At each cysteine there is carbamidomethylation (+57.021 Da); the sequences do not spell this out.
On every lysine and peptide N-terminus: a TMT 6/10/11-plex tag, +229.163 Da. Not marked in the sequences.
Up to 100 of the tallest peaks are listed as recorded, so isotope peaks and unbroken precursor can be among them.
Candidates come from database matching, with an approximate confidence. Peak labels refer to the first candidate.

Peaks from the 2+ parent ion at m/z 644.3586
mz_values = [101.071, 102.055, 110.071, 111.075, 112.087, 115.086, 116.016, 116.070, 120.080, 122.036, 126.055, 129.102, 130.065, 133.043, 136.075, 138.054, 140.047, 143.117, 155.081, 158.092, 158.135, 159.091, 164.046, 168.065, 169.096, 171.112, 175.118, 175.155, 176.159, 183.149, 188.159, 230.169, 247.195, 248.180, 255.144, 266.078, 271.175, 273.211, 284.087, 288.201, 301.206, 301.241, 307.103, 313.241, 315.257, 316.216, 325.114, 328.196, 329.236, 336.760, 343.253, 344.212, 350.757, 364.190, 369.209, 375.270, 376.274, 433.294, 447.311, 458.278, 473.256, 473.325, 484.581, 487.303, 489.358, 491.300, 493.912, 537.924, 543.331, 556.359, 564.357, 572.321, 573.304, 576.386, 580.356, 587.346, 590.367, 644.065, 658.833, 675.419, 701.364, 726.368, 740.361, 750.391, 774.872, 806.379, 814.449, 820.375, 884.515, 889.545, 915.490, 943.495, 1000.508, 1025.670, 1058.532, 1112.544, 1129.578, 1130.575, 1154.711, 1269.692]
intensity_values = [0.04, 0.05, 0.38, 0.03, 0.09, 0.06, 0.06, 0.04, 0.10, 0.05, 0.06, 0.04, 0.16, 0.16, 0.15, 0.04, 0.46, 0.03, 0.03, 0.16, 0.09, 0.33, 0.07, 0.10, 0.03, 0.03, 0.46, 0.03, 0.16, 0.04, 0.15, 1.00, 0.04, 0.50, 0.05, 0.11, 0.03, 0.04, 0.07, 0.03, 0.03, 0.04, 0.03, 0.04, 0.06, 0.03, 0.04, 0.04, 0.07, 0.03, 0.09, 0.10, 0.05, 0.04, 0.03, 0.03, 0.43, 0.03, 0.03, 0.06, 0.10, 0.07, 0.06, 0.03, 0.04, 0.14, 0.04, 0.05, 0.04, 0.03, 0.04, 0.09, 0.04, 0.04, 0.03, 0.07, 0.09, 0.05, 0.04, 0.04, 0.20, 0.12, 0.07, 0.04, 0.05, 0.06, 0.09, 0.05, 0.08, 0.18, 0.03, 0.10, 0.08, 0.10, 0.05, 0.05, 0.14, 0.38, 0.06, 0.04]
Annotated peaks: y1 +R 175.118; y2 +L 288.201; y5 +LEG 587.346; b1 +N 344.212; b2 +E 473.256; b3 +V 572.321; b4 +E 701.364; b5 +L 814.449; b6 +E 943.495; b7 +G 1000.508; y1-NH3 158.092; y2-NH3 271.175; y3-NH3 328.196; a1 316.216; a6 915.490; Imm-E 102.055; Imm-R-NH3 112.087; intact tag 230.169
Suggested sequence: NEVELEGLR
Estimated probability: 0.99
Mods: only the fixed ones
Calculated mass: 1286.7033 Da
Explained intensity: 28%
Bonds covered: 8 of 8
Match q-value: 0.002
From protein: Xaa-Pro aminopeptidase 1 (NEMVEDRAFT_v1g173120, A7SQ75)
Precursor neutral mass: 1286.703 Da
Residues whose order the peaks leave open: none

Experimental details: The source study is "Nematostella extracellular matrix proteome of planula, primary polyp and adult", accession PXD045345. The sample under study is from Nematostella vectensis. The sample: material: decellularized mesoglea (extracellular matrix). Proteolysis: trypsin. Acquired on Q Exactive.